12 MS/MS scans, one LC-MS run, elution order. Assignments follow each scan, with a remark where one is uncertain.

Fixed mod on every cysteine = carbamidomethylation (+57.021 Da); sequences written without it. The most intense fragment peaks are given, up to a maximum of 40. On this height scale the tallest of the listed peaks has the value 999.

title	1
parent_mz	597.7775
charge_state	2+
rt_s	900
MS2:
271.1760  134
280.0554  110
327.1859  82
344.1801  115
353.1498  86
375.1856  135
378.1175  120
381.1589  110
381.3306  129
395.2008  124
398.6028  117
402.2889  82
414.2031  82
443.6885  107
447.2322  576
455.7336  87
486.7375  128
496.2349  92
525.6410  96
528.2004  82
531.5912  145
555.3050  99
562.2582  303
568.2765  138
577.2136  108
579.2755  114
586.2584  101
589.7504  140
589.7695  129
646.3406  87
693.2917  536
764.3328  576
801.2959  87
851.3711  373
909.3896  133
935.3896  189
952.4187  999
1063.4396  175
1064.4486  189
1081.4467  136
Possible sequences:
1) IETSAMDGTNR: confident, 99%
Share of listed intensity explained: 57%
Stretches of unproven order: G8-R11
Fragment matches:
344.18 → b3
447.23 → y4
562.26 → y5
693.29 → y6
764.33 → y7
851.37 → y8
935.39 → y9-17
952.42 → y9
1063.44 → y10-18
1064.45 → y10-17
1081.45 → y10

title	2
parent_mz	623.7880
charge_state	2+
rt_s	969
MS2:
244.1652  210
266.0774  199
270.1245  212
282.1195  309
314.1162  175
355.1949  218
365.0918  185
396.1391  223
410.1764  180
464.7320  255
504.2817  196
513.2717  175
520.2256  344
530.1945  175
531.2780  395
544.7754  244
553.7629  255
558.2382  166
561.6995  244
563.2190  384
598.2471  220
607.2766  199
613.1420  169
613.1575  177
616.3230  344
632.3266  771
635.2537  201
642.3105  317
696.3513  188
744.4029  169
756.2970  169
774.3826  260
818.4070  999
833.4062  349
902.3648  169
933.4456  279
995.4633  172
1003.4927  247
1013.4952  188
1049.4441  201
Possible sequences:
1) ENGQWTGTEPK: confident, 99%
Share of listed intensity explained: 33%
Stretches of unproven order: E1-N2, G3-Q4, G7-E9, P10-K11
Fragment matches:
244.17 → y2
355.19 → y3-18
464.73 → y8-18^2
513.27 → y5-18
531.28 → y5
632.33 → y6
756.30 → b7-17
818.41 → y7
1003.49 → y9

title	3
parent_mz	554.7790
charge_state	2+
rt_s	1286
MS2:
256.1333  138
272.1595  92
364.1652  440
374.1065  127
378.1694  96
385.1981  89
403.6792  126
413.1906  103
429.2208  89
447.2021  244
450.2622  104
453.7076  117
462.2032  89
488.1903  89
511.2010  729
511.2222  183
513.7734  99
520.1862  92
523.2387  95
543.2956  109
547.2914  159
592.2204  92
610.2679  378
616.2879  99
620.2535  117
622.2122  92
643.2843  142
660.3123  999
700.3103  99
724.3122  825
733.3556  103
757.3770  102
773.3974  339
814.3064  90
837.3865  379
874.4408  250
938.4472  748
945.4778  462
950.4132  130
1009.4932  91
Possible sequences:
1) VATINVM(ox)CGK: confident, 99%
Share of listed intensity explained: 67%
Stretches of unproven order: C8-K10
Fragment matches:
272.16 → b3
364.17 → y3
447.20 → y4-64
511.20 → y4
610.27 → y5
660.31 → y6-64
724.31 → y6
773.40 → y7-64
837.39 → y7
874.44 → y8-64
938.45 → y8
945.48 → y9-64
1009.49 → y9

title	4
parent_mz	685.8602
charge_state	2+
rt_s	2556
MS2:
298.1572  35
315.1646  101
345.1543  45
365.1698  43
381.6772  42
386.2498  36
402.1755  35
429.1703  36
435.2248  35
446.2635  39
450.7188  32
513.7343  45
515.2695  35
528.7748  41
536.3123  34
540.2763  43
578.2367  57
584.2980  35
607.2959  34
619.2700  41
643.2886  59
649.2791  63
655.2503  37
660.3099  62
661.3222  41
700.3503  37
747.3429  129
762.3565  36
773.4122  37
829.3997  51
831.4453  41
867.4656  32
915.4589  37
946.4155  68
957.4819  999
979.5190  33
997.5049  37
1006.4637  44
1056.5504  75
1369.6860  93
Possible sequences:
1) VSQVPLSPECVR: fairly confident, 90%
Share of listed intensity explained: 54%
Stretches of unproven order: V1-Q3, P5-L6, P8-R12
Fragment matches:
315.16 → b3
365.17 → y6-18^2
528.77 → y9^2
584.30 → y10-17^2
643.29 → y5-17
660.31 → y5
747.34 → y6
957.48 → y8
1056.55 → y9

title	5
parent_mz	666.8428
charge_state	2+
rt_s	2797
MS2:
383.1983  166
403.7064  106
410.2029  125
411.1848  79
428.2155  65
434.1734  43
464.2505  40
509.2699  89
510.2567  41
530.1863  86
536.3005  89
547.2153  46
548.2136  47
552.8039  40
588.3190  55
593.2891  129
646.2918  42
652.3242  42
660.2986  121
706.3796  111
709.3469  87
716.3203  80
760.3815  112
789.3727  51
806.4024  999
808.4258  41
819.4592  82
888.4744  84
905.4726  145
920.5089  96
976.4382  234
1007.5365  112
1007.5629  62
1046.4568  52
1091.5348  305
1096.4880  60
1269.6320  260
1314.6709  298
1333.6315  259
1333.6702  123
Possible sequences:
1) QLGEVPGDYNIK: fairly confident, 90%
Share of listed intensity explained: 45%
Stretches of unproven order: Q1-L2, G3-E4, D8-K12
Fragment matches:
403.71 → y7^2
410.20 → b4-18
411.18 → b4-17
428.22 → b4
509.27 → b5-18
510.26 → b5-17
547.22 → internal PGDYN
652.32 → y5
660.30 → internal PGDYNI
709.35 → y6
789.37 → y7-17
806.40 → y7
905.47 → y8
1091.53 → y10

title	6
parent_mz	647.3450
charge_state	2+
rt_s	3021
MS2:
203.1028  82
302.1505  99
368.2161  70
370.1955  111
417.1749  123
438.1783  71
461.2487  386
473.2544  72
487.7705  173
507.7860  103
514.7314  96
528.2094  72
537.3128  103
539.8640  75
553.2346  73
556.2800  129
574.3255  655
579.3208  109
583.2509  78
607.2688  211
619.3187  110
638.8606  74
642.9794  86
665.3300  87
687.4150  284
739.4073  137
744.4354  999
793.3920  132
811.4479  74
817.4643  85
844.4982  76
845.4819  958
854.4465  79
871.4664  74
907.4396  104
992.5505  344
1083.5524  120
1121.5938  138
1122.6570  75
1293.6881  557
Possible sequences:
1) ATEFTGIITQGR: confident, 99%
Share of listed intensity explained: 55%
Stretches of unproven order: A1-T2, T9-R12
Fragment matches:
461.25 → y4
487.77 → y9-18^2
574.33 → y5
607.27 → b6
687.42 → y6
744.44 → y7
845.48 → y8
992.55 → y9
1121.59 → y10

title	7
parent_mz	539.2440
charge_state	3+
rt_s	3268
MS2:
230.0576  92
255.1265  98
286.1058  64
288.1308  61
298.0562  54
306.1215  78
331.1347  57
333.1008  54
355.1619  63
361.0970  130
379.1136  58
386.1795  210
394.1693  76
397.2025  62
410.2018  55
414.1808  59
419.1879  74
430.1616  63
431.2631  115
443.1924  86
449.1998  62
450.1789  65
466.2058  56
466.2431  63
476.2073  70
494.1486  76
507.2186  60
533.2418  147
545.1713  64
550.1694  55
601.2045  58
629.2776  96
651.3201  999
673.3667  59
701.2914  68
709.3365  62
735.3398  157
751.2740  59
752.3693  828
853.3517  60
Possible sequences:
1) CSMVGDTLTTFNNR: fairly confident, 90%
Share of listed intensity explained: 56%
Stretches of unproven order: C1-M3, V4-T7, T10-R14
Fragment matches:
230.06 → b2-18
361.10 → b3-18
379.11 → b3
386.18 → y3-17
533.24 → prec-18^3
651.32 → y5
735.34 → y6-17
751.27 → b7
752.37 → y6

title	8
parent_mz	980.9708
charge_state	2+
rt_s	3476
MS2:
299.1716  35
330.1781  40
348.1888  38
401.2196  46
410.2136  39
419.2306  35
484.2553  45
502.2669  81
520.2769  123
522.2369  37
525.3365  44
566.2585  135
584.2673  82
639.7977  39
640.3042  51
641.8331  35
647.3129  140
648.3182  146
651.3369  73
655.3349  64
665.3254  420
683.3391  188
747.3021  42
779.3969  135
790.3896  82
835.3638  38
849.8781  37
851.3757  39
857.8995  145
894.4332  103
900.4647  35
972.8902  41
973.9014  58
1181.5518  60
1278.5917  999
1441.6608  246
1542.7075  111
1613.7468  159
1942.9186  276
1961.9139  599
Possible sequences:
1) FVTATYPTGEDQAEYIR: confident, 99%
Share of listed intensity explained: 60%
Stretches of unproven order: F1-V2, T8-E10, A13-R17
Fragment matches:
330.18 → b3-18
348.19 → b3
401.22 → b4-18
419.23 → b4
502.27 → b5-18
520.28 → b5
639.80 → y11^2
640.30 → y11^2 iso1
651.34 → y5
665.33 → b6-18
683.34 → b6
779.40 → y6
857.90 → y15^2
894.43 → y7
1181.55 → y10
1278.59 → y11
1441.66 → y12
1542.71 → y13
1613.75 → y14

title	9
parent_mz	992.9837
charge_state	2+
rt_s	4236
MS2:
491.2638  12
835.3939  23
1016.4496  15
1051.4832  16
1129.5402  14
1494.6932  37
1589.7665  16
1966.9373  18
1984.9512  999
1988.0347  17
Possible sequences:
1) (pyro)-QGGVASGFQHVVTNEMNVK: tentative, 60%
2) something unlisted: tentative, 40%
Fragment matches:
491.26 → y4
835.39 → y7
1051.48 → b11
1494.69 → b15
1589.77 → y14
1984.95 → prec

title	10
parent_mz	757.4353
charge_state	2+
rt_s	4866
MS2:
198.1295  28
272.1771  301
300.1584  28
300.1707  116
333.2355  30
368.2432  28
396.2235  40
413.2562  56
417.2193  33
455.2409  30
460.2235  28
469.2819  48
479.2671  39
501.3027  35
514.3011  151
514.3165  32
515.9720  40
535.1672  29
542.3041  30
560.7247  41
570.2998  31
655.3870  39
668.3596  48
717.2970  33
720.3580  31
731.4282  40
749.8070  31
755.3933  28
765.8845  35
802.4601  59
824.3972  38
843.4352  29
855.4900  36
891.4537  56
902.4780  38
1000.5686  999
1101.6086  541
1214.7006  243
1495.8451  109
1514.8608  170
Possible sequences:
1) WILTPTALGEVSVK: fairly confident, 90%
Share of listed intensity explained: 68%
Stretches of unproven order: W1-I2, P5-T6, L8-K14
Fragment matches:
272.18 → a2
300.17 → b2
413.26 → b3
514.30 → b4
542.30 → y11-18^2
655.39 → y13-18^2
731.43 → y7
802.46 → y8
1000.57 → y10
1101.61 → y11
1214.70 → y12

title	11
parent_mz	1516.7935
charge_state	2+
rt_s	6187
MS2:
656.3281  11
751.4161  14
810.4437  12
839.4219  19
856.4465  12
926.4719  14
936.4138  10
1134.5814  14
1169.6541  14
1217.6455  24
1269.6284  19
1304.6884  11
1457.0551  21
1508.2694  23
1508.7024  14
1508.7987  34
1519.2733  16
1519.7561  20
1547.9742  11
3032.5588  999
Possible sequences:
1) ASLEGGDIISLITTDLESPEGLAIDYLAR: tentative, 60%
2) something unlisted: tentative, 40%
Fragment matches:
856.45 → b9
1169.65 → b12
1217.65 → y11
1304.69 → y12
1508.27 → prec-17^2
3032.56 → prec

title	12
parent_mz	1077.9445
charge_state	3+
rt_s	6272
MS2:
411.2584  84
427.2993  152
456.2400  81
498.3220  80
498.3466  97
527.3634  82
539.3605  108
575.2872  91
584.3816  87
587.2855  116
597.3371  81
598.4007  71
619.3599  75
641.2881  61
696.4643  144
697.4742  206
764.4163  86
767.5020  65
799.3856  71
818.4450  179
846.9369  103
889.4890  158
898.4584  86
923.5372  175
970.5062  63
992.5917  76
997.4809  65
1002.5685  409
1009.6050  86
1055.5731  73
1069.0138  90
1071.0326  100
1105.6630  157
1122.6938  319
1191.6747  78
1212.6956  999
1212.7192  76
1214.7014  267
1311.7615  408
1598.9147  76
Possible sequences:
1) SLILVGLAQNLPDSTLGDLVPLIAEALAMGVK: fairly confident, 90%
Share of listed intensity explained: 55%
Stretches of unproven order: S1-L4, V5-L7, Q9-N10, P12-L19, P21-L22, E25-K32
Fragment matches:
427.30 → b4
696.46 → b7
767.50 → b8
818.45 → y8
889.49 → y9
992.59 → b10-17
1002.57 → y10
1009.61 → b10
1055.57 → y21^2
1105.66 → b11-17
1122.69 → b11
1212.70 → y12
1311.76 → y13

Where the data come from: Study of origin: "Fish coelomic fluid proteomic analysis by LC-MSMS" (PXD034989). Digestion enzyme: trypsin. Instrument: timsTOF Pro.